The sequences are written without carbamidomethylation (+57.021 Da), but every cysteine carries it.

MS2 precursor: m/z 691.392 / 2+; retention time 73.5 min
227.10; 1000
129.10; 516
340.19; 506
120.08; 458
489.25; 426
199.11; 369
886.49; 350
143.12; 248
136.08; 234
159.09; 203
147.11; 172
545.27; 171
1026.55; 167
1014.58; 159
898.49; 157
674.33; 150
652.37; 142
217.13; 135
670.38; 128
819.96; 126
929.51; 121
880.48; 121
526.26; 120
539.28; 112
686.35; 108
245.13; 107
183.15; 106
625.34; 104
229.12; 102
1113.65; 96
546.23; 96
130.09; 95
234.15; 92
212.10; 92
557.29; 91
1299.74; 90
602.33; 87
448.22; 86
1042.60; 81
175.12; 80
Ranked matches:
1. PEIIDVLLPNMK (0.99)
Mods: none; Molecular formula: C63H108N14O18S; Theoretical neutral mass: 1380.7687 Da; Bonds covered: 6 of 11; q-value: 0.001; Observed mass: 1380.769 Da
Peak identities:
227.10; 1000 = b2
129.10; 516 = y1-H2O
340.19; 506 = b3
120.08; 458 = none
489.25; 426 = y4
199.11; 369 = a2
886.49; 350 = none
143.12; 248 = none
136.08; 234 = none
159.09; 203 = none
147.11; 172 = y1
545.27; 171 = none
1026.55; 167 = none
1014.58; 159 = none
898.49; 157 = none
674.33; 150 = none
652.37; 142 = none
217.13; 135 = none
670.38; 128 = none
819.96; 126 = none
929.51; 121 = y8
880.48; 121 = none
526.26; 120 = none
539.28; 112 = none
686.35; 108 = none
245.13; 107 = none
183.15; 106 = none
625.34; 104 = none
229.12; 102 = none
1113.65; 96 = none
546.23; 96 = none
130.09; 95 = y1-NH3
234.15; 92 = none
212.10; 92 = none
557.29; 91 = none
1299.74; 90 = none
602.33; 87 = y5
448.22; 86 = none
1042.60; 81 = y9
175.12; 80 = none

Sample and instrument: Sample details: organism: Metallosphaera javensis; material: whole cells; treatment: none (host monoculture). The peptides come from proteins digested with trypsin. Fragmentation was carried out by HCD, with Orbitrap Exploris 480 as the instrument.